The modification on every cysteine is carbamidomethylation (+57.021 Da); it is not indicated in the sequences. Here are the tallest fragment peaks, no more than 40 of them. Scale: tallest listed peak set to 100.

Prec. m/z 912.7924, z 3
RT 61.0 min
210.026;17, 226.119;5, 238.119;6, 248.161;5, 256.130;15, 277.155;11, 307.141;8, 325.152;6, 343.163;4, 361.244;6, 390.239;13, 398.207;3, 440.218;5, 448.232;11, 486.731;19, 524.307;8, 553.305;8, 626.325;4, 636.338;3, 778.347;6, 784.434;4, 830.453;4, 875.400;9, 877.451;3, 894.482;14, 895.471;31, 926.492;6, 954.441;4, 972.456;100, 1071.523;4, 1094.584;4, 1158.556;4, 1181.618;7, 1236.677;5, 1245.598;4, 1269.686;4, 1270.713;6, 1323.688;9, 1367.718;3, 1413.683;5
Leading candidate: AAPASPQKVEGSISPASSVPPSAGDSWR
Estimated probability: 90%
PTMs: none | Precursor mass error: +1.4 ppm | Intensity explained: 54% | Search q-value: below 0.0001 | Protein match: Eukaryotic translation initiation factor 3 subunit 10, putative (BN1205_047740, B9PUT9) | Species: Toxoplasma gondii | Order taken from the database: A1-S5, P6-I13, P15-A16, S22-D25, S26-R28
Fragment assignments:
PQ internal	226.119
PAS-H2O internal	238.119
PAS internal	256.130
SPAS internal	343.163
b5	398.207
y3	448.232
y9++	486.731
y7	778.347
y8	875.400
y9-H2O	954.441
y9	972.456
y10	1071.523
y11	1158.556
b13	1236.677
y12	1245.598
b14	1323.688
y14	1413.683

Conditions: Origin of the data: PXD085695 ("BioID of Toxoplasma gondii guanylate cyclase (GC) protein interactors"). organism=Toxoplasma gondii RH. Tachyzoites grown in HFF with 160 µM biotin for 18 h, lysed in RIPA; streptavidin magnetic bead capture, stringent washes, on-bead trypsin digestion; nanoLC-MS/MS on CSH C18 (2 h gradient), Q Exactive HF. The proteins had been digested by trypsin.